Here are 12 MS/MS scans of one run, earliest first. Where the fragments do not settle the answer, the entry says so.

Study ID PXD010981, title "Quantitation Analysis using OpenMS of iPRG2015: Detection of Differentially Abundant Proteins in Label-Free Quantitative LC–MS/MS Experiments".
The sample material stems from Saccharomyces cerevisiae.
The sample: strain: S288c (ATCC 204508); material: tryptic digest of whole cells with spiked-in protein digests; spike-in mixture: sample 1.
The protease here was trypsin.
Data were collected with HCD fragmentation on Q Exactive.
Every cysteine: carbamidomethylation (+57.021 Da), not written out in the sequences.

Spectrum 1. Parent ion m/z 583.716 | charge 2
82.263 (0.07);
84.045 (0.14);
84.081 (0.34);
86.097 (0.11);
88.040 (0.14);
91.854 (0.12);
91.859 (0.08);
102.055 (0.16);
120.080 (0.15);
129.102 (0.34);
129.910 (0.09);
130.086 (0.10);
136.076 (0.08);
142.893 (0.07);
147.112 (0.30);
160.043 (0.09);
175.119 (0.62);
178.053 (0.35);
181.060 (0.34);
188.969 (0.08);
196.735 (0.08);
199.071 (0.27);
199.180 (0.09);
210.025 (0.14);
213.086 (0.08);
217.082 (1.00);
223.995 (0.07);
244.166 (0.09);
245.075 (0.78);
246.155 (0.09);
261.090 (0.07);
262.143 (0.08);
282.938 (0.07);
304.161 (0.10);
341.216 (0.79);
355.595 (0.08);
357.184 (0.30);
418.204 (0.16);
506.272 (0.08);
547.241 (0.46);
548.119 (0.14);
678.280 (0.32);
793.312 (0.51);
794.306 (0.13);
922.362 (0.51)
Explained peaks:
y1+ +R: 175.12
y2+ +E: 304.16
y3+ +N: 418.20
y4+ +E: 547.24
y5+ +M: 678.28
y6+ +D: 793.31
y7+ +E: 922.36
b2+ +DE: 245.08
a1+: 88.04
a2+: 217.08
internal-ME: 261.09
immonium E-H2O: 84.05
immonium E: 102.06
Potential peptides:
- DEEDMENER (near certain)

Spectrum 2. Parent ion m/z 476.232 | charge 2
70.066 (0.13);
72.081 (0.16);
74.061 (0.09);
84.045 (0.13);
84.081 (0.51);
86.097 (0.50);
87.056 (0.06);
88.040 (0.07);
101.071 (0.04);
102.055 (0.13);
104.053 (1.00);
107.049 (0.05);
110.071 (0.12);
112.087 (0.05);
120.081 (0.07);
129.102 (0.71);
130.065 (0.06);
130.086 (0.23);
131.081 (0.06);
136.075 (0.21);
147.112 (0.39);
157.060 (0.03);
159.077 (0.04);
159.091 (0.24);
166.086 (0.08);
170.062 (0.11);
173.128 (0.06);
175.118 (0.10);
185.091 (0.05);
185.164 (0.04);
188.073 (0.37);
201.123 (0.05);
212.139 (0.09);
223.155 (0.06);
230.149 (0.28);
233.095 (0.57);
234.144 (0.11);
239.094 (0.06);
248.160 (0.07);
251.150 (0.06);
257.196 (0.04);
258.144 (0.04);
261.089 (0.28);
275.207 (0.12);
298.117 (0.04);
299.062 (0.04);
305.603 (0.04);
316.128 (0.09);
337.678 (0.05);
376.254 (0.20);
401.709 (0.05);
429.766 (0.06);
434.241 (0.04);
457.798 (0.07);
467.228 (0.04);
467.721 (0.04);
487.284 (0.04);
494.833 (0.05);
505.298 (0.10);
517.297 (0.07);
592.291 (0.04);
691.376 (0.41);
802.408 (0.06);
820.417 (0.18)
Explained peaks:
y1+ +K: 147.11
y2+ +K: 275.21
y3+ +T: 376.25
y4+ +E: 505.30
y5+ +W: 691.38
y6+ +E: 820.42
b2+ +ME: 261.09
y1-H2O+: 129.10
y1-NH3+: 130.09
y2-H2O+: 257.20
y4-H2O+: 487.28
y5-NH3++: 337.68
y6-H2O+: 802.41
y6-H2O++: 401.71
a2+: 233.10
precursor-H2O++: 467.23
precursor-NH3++: 467.72
internal-TK-H2O: 212.14
internal-TK: 230.15
internal-EW-H2O: 298.12
internal-EW: 316.13
immonium T: 74.06
immonium E-H2O: 84.05
immonium K-NH3: 84.08
immonium E: 102.06
immonium M: 104.05
immonium W: 159.09
Potential peptides:
- MEWETKK (near certain)

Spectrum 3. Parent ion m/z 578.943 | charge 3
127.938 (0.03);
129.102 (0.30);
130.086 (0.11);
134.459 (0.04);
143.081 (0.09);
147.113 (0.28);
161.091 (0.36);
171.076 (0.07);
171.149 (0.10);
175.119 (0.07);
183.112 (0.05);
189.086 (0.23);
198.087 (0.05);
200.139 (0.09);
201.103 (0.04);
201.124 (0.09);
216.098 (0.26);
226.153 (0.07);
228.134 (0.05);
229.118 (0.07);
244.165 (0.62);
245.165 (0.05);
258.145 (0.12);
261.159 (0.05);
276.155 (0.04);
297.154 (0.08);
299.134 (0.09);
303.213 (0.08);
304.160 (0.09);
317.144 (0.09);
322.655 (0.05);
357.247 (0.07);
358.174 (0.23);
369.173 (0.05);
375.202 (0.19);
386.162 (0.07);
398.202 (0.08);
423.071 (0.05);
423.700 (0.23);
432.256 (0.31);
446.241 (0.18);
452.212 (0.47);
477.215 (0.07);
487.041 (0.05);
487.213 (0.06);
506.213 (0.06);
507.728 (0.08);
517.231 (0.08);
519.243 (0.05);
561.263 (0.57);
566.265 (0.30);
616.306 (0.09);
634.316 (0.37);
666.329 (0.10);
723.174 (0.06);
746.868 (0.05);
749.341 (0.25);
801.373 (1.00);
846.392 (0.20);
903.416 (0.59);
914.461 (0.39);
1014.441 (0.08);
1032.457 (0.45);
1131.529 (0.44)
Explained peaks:
y1+ +K: 147.11
y2+ +R: 303.21
y3+ +E: 432.26
y5+ +SD: 634.32
y6+ +D: 749.34
y7+ +P: 846.39
y7++: 423.70
y8+ +G: 903.42
y8++: 452.21
y9+ +E: 1032.46
y10+ +V: 1131.53
y10++: 566.27
y12++ +TV: 666.33
b2+ +TS: 189.09
y1-H2O+: 129.10
y1-NH3+: 130.09
y5-H2O+: 616.31
y9-H2O+: 1014.44
y9-H2O++: 507.73
b2-H2O+: 171.08
b4-H2O+: 386.16
b5-H2O+: 487.21
a2+: 161.09
internal-TV-H2O: 183.11
internal-TN-H2O: 198.09
internal-TV: 201.12
internal-TN: 216.10
internal-VE: 229.12
internal-TNT-H2O: 299.13
internal-TNT: 317.14
Potential peptides:
- TSTNTVVEGPDSDERK (near certain)

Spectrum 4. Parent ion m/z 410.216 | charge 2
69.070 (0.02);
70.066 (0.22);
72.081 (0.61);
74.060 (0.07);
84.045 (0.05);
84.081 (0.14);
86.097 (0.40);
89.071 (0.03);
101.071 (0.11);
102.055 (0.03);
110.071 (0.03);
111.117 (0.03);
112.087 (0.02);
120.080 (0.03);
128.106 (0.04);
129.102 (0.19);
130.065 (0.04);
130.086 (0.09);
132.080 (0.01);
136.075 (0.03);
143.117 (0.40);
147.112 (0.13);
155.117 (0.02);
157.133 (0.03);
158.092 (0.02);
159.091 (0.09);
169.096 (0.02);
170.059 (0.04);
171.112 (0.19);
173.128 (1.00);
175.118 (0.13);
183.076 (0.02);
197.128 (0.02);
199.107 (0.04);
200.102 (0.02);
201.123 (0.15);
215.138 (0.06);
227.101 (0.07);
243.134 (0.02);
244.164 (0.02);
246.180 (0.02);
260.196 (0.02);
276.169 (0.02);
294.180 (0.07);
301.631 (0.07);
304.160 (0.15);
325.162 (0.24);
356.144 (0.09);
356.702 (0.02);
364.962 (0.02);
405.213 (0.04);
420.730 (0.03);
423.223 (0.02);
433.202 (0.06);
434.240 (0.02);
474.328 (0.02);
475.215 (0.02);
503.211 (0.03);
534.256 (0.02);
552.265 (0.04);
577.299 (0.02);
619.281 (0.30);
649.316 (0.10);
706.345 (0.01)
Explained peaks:
y1+ +K: 147.11
y2+ +F: 294.18
y3+ +E: 423.22
y4+ +E: 552.27
y5+ +P: 649.32
y5++: 325.16
b2+ +VA: 171.11
y1-H2O+: 129.10
y1-NH3+: 130.09
y2-H2O+: 276.17
y3-H2O+: 405.21
y4-H2O+: 534.26
a2+: 143.12
internal-PEE: 356.14
internal-PEEF: 503.21
immonium P: 70.07
immonium V: 72.08
immonium E-H2O: 84.05
immonium K-NH3: 84.08
immonium E: 102.06
immonium F: 120.08
Potential peptides:
- VAPEEFK (near certain)

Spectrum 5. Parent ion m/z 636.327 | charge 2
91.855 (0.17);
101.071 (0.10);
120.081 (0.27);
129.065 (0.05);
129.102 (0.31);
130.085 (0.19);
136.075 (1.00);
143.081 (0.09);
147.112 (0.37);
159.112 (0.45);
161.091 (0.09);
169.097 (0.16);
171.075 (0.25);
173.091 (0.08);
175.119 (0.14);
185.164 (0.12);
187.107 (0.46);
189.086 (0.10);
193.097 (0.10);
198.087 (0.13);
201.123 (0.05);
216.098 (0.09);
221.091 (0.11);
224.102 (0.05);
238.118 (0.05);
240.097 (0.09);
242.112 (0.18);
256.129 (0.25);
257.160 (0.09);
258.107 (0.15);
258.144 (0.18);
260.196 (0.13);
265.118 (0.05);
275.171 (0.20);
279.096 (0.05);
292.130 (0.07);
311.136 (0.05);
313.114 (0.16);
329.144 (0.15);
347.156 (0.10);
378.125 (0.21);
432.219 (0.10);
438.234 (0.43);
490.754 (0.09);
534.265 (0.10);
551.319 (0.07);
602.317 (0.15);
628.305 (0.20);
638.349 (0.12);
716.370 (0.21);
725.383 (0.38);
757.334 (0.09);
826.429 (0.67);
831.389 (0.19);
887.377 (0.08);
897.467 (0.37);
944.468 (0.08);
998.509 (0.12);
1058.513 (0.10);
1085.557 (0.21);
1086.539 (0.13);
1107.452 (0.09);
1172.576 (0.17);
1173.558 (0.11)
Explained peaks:
y1+ +K: 147.11
y2+ +Q: 275.17
y3+ +Y: 438.23
y4+ +I: 551.32
y5+ +S: 638.35
y6+ +S: 725.38
y7+ +T: 826.43
y8+ +A: 897.47
y9+ +T: 998.51
y11+ +SS: 1172.58
b2+ +VS: 187.11
y1-H2O+: 129.10
y1-NH3+: 130.09
y2-H2O+: 257.16
y2-NH3+: 258.14
y9-H2O++: 490.75
y10-H2O++: 534.27
b2-H2O+: 169.10
b3-H2O+: 256.13
a2+: 159.11
internal-ST-CO: 161.09
internal-ST-H2O: 171.08
internal-TA: 173.09
internal-ST: 189.09
internal-SI: 201.12
internal-YQ: 292.13
internal-SSTA: 347.16
immonium Q: 101.07
immonium Y: 136.08
Potential peptides:
- VSSTATSSIYQK (near certain)

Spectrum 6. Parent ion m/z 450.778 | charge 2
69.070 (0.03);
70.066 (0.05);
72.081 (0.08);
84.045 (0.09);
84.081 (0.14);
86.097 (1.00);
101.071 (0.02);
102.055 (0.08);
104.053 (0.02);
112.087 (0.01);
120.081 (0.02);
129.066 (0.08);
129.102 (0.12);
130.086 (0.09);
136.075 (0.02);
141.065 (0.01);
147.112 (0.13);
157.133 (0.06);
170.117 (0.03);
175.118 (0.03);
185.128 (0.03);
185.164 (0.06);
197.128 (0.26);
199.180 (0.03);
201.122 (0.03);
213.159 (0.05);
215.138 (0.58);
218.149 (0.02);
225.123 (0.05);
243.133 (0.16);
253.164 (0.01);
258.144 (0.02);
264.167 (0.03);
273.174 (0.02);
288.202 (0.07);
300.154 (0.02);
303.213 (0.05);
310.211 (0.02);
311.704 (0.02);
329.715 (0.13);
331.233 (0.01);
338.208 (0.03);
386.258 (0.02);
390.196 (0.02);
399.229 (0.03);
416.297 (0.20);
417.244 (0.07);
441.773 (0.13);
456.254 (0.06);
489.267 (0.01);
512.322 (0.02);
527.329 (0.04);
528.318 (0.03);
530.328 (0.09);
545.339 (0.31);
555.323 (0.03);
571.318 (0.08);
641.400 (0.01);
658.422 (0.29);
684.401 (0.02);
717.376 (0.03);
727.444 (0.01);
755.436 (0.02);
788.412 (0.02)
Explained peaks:
y1+ +K: 147.11
y2+ +R: 303.21
y3+ +L: 416.30
y4+ +E: 545.34
y4++: 273.17
y5+ +L: 658.42
y5++: 329.72
y6++ +L: 386.26
b2+ +EL: 243.13
y1-H2O+: 129.10
y1-NH3+: 130.09
y4-H2O+: 527.33
y4-H2O++: 264.17
y5-NH3+: 641.40
b2-H2O+: 225.12
b3-H2O+: 338.21
a1+: 102.06
a2+: 215.14
precursor-H2O++: 441.77
immonium E-H2O: 84.05
immonium K-NH3: 84.08
immonium L/I: 86.10
immonium R-NH3: 112.09
Potential peptides:
- ELLELRK (toss-up)
- EIIELRK (toss-up)

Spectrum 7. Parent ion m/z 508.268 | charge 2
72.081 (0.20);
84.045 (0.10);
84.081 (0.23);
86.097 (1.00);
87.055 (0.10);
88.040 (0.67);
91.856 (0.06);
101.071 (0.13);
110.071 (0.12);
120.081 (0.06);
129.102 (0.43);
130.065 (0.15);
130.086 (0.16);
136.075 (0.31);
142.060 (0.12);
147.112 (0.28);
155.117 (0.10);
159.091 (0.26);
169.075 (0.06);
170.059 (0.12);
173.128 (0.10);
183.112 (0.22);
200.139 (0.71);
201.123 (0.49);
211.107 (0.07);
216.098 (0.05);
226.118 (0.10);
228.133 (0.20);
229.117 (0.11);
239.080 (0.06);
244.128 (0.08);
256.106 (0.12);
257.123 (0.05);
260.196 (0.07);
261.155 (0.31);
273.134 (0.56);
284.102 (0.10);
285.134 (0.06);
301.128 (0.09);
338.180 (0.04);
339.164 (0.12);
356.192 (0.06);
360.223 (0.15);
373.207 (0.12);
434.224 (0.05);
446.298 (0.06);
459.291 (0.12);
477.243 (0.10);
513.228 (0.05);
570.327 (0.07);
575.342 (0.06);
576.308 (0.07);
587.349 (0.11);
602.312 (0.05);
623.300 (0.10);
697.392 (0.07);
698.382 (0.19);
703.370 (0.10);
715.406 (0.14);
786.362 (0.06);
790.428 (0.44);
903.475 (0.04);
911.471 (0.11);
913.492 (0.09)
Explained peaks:
y1+ +K: 147.11
y2+ +N: 261.16
y3+ +V: 360.22
y4+ +V: 459.29
y5+ +Q: 587.35
y6+ +Q: 715.41
b2+ +NW: 301.13
y1-H2O+: 129.10
y1-NH3+: 130.09
y2-NH3+: 244.13
y5-NH3+: 570.33
y6-NH3+: 698.38
b2-NH3+: 284.10
a1+: 87.06
a2+: 273.13
internal-QQV: 356.19
immonium V: 72.08
immonium Q-NH3: 84.05
immonium K-NH3: 84.08
immonium Q: 101.07
immonium W: 159.09
Potential peptides:
- NWQQVVNK (near certain)

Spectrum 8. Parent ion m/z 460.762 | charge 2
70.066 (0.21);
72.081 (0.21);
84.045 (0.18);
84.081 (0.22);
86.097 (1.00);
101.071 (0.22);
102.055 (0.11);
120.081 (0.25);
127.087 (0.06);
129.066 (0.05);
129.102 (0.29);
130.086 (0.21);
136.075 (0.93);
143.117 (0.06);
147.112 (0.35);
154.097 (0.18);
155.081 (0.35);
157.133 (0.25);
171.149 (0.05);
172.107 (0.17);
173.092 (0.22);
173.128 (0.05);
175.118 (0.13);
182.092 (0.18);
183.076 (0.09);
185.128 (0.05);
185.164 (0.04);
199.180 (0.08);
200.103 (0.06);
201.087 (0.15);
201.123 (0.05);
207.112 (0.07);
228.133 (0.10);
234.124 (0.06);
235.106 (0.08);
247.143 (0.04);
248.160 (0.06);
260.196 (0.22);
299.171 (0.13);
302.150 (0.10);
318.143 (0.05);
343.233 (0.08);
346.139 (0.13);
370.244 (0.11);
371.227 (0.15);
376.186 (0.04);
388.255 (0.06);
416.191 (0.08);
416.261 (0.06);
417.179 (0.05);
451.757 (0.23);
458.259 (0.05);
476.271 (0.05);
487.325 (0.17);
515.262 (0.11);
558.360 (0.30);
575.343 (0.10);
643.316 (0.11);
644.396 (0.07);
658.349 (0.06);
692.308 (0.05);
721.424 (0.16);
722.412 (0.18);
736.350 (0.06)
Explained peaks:
y1+ +K: 147.11
y2+ +L: 260.20
y3+ +Q: 388.26
y4+ +V: 487.33
y5+ +A: 558.36
y6+ +Y: 721.42
b2+ +QA: 200.10
y1-H2O+: 129.10
y1-NH3+: 130.09
y3-H2O+: 370.24
y3-NH3+: 371.23
b2-H2O+: 182.09
b2-NH3+: 183.08
b3-NH3+: 346.14
b4-H2O+: 416.19
b4-NH3+: 417.18
b5-H2O+: 515.26
b6-H2O+: 643.32
a1+: 101.07
a2+: 172.11
precursor-H2O++: 451.76
internal-AY-CO: 207.11
internal-VQ: 228.13
internal-AY: 235.11
internal-AVQ: 299.17
immonium V: 72.08
immonium Q-NH3: 84.05
immonium K-NH3: 84.08
immonium L/I: 86.10
immonium Y: 136.08
Potential peptides:
- QAYAVQLK (near certain)

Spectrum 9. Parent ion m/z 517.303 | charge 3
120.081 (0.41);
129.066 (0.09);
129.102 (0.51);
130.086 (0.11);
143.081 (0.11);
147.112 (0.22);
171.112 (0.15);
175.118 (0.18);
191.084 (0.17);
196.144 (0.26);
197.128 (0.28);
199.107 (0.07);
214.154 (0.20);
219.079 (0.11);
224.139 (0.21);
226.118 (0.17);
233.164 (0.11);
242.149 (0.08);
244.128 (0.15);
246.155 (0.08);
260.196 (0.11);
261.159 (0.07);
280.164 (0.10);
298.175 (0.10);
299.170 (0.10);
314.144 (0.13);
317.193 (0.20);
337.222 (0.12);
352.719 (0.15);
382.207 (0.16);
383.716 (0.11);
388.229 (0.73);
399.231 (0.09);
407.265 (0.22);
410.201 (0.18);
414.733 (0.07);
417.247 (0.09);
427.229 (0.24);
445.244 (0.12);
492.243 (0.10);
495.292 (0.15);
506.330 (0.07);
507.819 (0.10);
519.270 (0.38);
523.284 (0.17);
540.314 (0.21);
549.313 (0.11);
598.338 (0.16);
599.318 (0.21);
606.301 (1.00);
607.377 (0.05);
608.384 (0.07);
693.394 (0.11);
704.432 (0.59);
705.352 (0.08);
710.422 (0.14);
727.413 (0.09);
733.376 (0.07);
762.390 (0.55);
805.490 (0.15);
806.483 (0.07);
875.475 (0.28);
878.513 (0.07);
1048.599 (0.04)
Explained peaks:
y1+ +K: 147.11
y2+ +L: 260.20
y3+ +F: 407.27
y4+ +V: 506.33
y5+ +T: 607.38
y6+ +P: 704.43
y6++: 352.72
y9+ +DKT: 1048.60
y10++ +F: 598.34
y10+++: 399.23
b2+ +QI: 242.15
y1-H2O+: 129.10
y1-NH3+: 130.09
b2-H2O+: 224.14
b3-H2O+: 337.22
b5-H2O+: 599.32
b6-H2O+: 727.41
b7-H2O++: 414.73
b12-H2O++: 693.39
a2+: 214.15
internal-PTV-H2O: 280.16
internal-PTV: 298.18
internal-PTVF: 445.24
internal-FDKT: 492.24
immonium F: 120.08
Potential peptides:
- QIIFDKTPTVFLK (near certain)

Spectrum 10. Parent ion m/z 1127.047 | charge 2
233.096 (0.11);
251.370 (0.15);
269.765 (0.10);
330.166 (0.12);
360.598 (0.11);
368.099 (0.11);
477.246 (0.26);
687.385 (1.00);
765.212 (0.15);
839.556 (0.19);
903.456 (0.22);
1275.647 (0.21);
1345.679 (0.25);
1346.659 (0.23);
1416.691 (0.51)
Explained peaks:
y4+: 477.25
y6+ +PI: 687.39
y8+ +SE: 903.46
y13+: 1345.68
y14+ +A: 1416.69
b3+ +SIE: 330.17
internal-MT: 233.10
Potential peptides:
- SIEMTGAFAAANSVSEPIGCIK (very likely)

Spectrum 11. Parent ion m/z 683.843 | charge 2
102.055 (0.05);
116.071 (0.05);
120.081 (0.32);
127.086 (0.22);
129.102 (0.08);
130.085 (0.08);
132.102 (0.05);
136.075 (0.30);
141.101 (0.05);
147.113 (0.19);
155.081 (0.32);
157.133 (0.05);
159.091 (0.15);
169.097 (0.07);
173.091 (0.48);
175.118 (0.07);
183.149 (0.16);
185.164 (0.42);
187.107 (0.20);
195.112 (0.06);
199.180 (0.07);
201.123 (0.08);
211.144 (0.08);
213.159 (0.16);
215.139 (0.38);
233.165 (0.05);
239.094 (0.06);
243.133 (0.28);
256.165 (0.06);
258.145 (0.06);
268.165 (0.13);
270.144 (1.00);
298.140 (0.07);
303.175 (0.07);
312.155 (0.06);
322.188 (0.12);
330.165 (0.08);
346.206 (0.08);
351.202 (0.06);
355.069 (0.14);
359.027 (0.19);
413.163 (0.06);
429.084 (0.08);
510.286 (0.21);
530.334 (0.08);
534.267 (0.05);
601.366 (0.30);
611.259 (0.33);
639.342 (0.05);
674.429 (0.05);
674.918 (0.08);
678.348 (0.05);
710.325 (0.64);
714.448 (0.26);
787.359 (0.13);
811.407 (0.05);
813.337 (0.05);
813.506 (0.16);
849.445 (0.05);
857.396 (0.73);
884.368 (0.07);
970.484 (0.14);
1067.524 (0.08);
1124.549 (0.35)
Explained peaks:
y1+ +R: 175.12
y2+ +F: 322.19
y4+ +CE: 611.26
y5+ +V: 710.33
y6+ +F: 857.40
y7+ +L: 970.48
y8+ +P: 1067.52
y8++: 534.27
y9+ +G: 1124.55
b2+ +LE: 243.13
b5+ +GPL: 510.29
b6-H2O+: 639.34
a2+: 215.14
internal-GPL: 268.17
immonium E: 102.06
immonium F: 120.08
Potential peptides:
- LEGPLFVCEFR (near certain)

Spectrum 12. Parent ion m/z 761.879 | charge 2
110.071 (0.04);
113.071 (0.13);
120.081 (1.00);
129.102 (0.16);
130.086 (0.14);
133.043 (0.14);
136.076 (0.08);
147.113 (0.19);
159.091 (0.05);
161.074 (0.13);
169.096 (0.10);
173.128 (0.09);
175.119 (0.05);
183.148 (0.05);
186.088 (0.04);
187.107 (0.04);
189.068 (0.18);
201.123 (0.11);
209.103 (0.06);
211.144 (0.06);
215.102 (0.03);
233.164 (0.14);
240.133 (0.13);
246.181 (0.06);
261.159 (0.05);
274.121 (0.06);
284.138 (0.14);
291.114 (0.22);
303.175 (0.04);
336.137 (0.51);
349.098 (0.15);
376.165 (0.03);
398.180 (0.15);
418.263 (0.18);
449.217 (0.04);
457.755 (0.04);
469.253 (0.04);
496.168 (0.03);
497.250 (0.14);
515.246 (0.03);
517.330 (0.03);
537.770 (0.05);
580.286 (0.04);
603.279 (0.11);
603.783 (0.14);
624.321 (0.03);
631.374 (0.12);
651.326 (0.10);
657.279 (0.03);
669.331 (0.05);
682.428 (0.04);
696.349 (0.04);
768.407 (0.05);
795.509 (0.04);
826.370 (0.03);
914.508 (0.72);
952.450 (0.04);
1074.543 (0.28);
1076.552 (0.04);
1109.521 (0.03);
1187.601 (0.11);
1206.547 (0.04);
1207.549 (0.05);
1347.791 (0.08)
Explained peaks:
y1+ +K: 147.11
y2+ +V: 246.18
y4+ +TA: 418.26
y5+ +V: 517.33
y6+ +N: 631.37
y8+ +PW: 914.51
y8++: 457.76
y9+ +C: 1074.54
y9++: 537.77
y10+ +L: 1187.60
b2+ +GM: 189.07
b3+ +F: 336.14
b4+ +L: 449.22
b10+: 1206.55
y1-H2O+: 129.10
y1-NH3+: 130.09
a2+: 161.07
internal-VT-CO: 173.13
internal-VT: 201.12
internal-FL-CO: 233.16
internal-FL: 261.16
internal-LC: 274.12
internal-PW: 284.14
internal-PWN: 398.18
internal-PWNV: 497.25
internal-PWNVTA: 669.33
immonium F: 120.08
immonium C(cam): 133.04
immonium W: 159.09
b10+ 13C: 1207.55
Potential peptides:
- GMFLCPWNVTAVK (near certain)